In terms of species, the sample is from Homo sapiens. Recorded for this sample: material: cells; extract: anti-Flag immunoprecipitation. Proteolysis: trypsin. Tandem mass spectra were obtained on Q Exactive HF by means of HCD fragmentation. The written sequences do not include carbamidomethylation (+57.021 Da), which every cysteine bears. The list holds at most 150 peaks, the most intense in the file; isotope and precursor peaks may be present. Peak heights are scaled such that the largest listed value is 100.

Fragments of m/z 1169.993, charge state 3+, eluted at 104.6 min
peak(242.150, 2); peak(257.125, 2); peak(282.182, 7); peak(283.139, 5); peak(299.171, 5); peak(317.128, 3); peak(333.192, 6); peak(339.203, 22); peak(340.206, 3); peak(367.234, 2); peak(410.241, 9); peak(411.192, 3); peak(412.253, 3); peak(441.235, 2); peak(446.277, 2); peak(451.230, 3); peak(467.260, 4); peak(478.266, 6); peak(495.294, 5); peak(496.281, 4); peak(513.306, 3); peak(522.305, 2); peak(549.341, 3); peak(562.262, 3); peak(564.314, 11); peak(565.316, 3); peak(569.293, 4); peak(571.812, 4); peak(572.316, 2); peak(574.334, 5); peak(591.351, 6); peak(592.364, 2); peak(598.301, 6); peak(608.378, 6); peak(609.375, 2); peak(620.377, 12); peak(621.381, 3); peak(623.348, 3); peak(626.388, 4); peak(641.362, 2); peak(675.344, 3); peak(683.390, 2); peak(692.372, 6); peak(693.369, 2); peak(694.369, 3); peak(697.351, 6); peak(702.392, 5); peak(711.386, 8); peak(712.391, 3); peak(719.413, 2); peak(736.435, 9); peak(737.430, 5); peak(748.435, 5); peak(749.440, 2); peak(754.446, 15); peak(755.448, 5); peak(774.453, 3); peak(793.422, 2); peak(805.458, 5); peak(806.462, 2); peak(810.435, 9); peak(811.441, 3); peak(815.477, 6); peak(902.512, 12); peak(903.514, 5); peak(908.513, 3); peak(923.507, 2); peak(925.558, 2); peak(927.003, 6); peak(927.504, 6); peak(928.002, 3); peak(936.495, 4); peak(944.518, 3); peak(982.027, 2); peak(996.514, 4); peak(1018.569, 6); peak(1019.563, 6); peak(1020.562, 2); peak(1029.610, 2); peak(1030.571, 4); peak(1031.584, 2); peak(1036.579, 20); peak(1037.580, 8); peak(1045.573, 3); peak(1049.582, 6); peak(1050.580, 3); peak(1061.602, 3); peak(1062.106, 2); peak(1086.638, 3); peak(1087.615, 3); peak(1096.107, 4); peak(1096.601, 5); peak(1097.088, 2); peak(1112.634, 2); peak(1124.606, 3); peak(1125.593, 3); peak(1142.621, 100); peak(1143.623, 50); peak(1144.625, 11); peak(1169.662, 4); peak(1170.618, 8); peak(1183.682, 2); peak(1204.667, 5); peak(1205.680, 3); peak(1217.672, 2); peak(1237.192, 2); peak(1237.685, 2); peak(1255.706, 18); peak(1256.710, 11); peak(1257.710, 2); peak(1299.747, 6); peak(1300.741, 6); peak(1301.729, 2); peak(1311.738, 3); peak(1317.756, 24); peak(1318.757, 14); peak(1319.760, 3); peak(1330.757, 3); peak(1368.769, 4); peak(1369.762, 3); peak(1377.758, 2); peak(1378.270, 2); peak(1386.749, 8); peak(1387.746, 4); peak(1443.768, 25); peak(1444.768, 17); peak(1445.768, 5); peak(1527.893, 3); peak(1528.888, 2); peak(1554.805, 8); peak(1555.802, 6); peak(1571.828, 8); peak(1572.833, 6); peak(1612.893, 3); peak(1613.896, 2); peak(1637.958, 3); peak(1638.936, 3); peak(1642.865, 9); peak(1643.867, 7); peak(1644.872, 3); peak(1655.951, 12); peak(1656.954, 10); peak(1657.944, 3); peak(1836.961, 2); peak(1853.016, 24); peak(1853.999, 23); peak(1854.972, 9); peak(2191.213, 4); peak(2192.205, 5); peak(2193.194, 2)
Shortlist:
1) QGLLTIQPGQPALPLQPLAQGMIPTELQQLWK	confident, 98%
Modified residues: none
Molecular formula: C161H263N41O44S
Share of listed intensity explained: 75%
Cleavages seen: 24 of 31
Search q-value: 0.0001
Taxon: Homo sapiens
Stretches of unproven order: Q1-L3, P8-G9, P11-A12, P14-L15, P17-L18, W31-K32
Peak annotations:
m/z 242.150: internal IQ
m/z 257.125: internal QQ
m/z 282.182: internal PAL
m/z 283.139: internal QPG
m/z 299.171: b3
m/z 317.128: internal QGM
m/z 333.192: y2
m/z 339.203: internal IQP
m/z 340.206: internal IQP 13C
m/z 410.241: internal QPAL
m/z 412.253: b4
m/z 441.235: internal IPTE
m/z 446.277: y3
m/z 451.230: internal PGQPA
m/z 467.260: internal PLAQG
m/z 495.294: b5-H2O
m/z 496.281: b5-NH3
m/z 513.306: b5
m/z 549.341: internal PLQPL
m/z 564.314: internal PGQPAL
m/z 565.316: internal PGQPAL 13C
m/z 569.293: internal PTELQ
m/z 571.812: y9^2
m/z 572.316: y9^2 13C
m/z 574.334: y4
m/z 598.301: internal PLAQGM
m/z 608.378: b6-H2O
m/z 620.377: internal PALPLQ
m/z 621.381: internal PALPLQ 13C
m/z 626.388: b6
m/z 697.351: internal PTELQQ
m/z 702.392: y5
m/z 736.435: b7-H2O
m/z 754.446: b7
m/z 755.448: b7 13C
m/z 815.477: y6
m/z 908.513: b9
m/z 927.003: y16^2
m/z 927.504: y16^2 13C
m/z 928.002: y16^2 13C2
m/z 944.518: y7
m/z 982.027: y17-H2O^2
m/z 1018.569: b10-H2O
m/z 1019.563: b10-H2O 13C
m/z 1020.562: b10-H2O 13C2
m/z 1036.579: b10
m/z 1037.580: b10 13C
m/z 1045.573: y8
m/z 1096.107: y19^2
m/z 1096.601: y19^2 13C
m/z 1124.606: y9-H2O
m/z 1125.593: y9-NH3
m/z 1142.621: y9
m/z 1143.623: y9 13C
m/z 1144.625: y9 13C2
m/z 1204.667: b12
m/z 1205.680: b12 13C
m/z 1255.706: y10
m/z 1256.710: y10 13C
m/z 1257.710: y10 13C2
m/z 1299.747: b13-H2O
m/z 1300.741: b13-H2O 13C
m/z 1317.756: b13
m/z 1318.757: b13 13C
m/z 1319.760: b13 13C2
m/z 1377.758: y25^2
m/z 1378.270: y25^2 13C
m/z 1386.749: y11
m/z 1387.746: y11 13C
m/z 1443.768: y12
m/z 1444.768: y12 13C
m/z 1445.768: y12 13C2
m/z 1527.893: b15
m/z 1528.888: b15 13C
m/z 1554.805: y13-NH3
m/z 1555.802: y13-NH3 13C
m/z 1571.828: y13
m/z 1572.833: y13 13C
m/z 1638.936: b16-NH3
m/z 1642.865: y14
m/z 1643.867: y14 13C
m/z 1644.872: y14 13C2
m/z 1655.951: b16
m/z 1656.954: b16 13C
m/z 1657.944: b16 13C2
m/z 1853.016: y16
m/z 2191.213: y19
m/z 2192.205: y19 13C
m/z 2193.194: y19 13C2